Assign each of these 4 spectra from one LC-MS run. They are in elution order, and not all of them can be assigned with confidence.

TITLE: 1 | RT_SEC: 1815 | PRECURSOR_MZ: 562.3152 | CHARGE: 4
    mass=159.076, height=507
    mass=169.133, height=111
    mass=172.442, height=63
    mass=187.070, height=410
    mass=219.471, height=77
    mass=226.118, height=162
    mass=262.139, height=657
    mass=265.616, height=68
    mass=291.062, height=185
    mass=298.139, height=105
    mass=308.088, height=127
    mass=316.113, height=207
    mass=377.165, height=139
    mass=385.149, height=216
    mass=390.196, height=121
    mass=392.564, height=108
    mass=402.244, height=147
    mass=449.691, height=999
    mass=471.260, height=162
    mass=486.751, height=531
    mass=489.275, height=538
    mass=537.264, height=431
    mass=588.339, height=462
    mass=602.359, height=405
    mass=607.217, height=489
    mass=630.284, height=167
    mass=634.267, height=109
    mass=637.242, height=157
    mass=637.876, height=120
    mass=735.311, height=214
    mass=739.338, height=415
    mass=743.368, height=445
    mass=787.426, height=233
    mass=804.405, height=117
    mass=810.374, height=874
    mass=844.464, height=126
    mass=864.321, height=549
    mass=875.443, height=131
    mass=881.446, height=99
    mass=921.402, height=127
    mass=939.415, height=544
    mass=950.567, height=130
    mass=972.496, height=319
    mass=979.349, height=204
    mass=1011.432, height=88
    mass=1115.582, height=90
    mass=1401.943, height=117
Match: PVKDPSKVVPQVPAESADAALK [high]
Share of listed intensity explained: 16%
Fragment matches: 169.133 is a2; 392.564 is b11+++; 486.751 is y10++; 588.339 is y6; 637.876 is b12++; 804.405 is y8; 875.443 is y9; 950.567 is b9; 972.496 is y10
Probable second peptide in the scan: VYTHEIPGGQLSNLR/3 at m/z 561.96, with 402.244 is y3; 489.275 is y4; 602.359 is y5; 630.284 is b5; 743.368 is b6; 844.464 is y8

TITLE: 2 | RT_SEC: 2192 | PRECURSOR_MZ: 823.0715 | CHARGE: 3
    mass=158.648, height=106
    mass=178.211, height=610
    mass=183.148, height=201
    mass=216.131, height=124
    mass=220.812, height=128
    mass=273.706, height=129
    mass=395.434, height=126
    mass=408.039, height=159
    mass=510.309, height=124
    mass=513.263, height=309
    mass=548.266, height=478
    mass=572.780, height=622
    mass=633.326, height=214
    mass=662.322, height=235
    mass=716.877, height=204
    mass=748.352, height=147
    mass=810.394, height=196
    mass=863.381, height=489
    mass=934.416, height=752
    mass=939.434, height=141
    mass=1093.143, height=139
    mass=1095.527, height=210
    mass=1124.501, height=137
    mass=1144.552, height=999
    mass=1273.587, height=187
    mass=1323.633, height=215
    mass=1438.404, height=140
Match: unknown

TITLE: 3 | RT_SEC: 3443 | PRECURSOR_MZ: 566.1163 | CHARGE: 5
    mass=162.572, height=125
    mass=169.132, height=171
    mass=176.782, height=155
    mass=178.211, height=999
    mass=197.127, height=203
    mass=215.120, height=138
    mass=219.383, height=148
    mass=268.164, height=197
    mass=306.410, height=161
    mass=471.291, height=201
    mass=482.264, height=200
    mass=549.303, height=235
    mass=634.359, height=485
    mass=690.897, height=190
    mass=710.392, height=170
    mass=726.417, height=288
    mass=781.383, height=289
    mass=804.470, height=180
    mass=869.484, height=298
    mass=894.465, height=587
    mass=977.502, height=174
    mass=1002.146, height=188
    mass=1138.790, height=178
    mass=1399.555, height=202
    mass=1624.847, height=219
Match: YGYKPTAIPVAVDALAVFVHKDNPIK [high]
Share of listed intensity explained: 49%
Fragment matches: 169.132 is internal-PV-CO; 197.127 is internal-PV; 268.164 is internal-PVA; 471.291 is y4; 549.303 is y9++; 634.359 is y11++; 690.897 is y12++; 726.417 is y13++; 781.383 is b7; 869.484 is y24+++; 894.465 is b8

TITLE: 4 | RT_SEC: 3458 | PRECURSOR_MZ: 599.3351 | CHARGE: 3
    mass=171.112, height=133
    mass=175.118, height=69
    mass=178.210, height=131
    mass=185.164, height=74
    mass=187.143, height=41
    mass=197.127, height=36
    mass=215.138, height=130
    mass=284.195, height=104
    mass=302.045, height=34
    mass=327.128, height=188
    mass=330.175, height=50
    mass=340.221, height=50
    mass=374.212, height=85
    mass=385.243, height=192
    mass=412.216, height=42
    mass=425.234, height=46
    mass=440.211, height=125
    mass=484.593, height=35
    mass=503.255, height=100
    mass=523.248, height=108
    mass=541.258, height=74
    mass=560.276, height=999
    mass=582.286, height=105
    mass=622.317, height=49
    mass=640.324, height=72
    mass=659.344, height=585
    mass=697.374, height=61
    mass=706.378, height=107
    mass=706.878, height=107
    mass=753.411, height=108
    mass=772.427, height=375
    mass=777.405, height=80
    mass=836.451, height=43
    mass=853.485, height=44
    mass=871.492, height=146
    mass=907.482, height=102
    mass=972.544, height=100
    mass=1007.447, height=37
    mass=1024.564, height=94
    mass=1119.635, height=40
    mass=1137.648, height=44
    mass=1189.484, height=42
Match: unassigned

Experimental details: Protease: trypsin. These are HCD spectra acquired on Orbitrap Fusion Lumos.